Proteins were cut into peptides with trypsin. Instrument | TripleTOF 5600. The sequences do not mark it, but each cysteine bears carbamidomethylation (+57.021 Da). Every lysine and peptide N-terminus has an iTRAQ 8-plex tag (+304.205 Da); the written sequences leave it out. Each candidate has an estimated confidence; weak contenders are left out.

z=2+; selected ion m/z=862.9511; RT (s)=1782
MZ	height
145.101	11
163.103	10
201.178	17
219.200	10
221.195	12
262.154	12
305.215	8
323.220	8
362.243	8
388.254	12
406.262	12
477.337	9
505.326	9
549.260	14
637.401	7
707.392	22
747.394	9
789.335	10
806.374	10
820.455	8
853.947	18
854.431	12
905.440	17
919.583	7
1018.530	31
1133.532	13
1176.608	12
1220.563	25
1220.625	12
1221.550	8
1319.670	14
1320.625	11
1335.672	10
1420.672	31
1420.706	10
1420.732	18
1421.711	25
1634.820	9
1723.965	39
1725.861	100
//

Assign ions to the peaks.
{"y2": 262.154, "y5": 549.260, "y7": 806.374, "y8": 905.440, "y9": 1018.530, "y10": 1133.532, "y11": 1220.563, "b1": 406.262, "b2": 505.326, "b4": 707.392, "y7-NH3": 789.335, "a2": 477.337, "p-H2O++": 853.947, "p-NH3++": 854.431, "cleaved tag": 305.215}

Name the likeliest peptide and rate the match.
TVSDIVQEASESR (prob. 99%)

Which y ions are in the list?
y2, y5, y7, y8, y9, y10 and y11.

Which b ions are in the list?
b1, b2 and b4.

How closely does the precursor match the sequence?
theoretical_mz=862.9520; error=-1.1 ppm.